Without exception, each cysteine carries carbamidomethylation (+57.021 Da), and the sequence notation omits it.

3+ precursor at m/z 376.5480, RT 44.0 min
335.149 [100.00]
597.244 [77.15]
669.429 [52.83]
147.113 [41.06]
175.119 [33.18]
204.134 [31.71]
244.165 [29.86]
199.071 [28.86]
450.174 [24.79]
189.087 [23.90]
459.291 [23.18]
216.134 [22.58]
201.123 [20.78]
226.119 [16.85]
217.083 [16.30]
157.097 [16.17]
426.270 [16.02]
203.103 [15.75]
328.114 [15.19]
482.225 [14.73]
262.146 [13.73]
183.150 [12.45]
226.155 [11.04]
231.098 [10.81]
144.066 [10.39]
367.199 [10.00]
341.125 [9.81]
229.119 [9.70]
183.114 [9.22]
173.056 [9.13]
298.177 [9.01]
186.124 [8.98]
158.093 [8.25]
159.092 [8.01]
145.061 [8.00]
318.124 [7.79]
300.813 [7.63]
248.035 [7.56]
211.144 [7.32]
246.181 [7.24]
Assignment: IDTEPLSKPK (high, 99%)
Elemental formula: C50H86N12O17; Calculated mass: 1126.6234 Da; Precursor error: -1.1 ppm; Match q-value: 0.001; Protein's organism: Rattus norvegicus
Annotation: 147.113 is y1; 201.123 is a2; 226.155 is y2-18; 229.119 is b2; 244.165 is y2; 298.177 is internal PLS; 426.270 is internal PLSK; 459.291 is y4; 669.429 is y6

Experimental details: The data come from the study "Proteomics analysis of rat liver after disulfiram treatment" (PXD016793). Organism: Rattus norvegicus. The sample: strain: Sprague-Dawley; material: liver; treatment: none (standard diet alone); dose: 0 mg/kg body weight; medium: standard diet; time: 12 weeks. Proteolytic enzyme: trypsin. Fragment spectra were generated by HCD and measured on Q Exactive.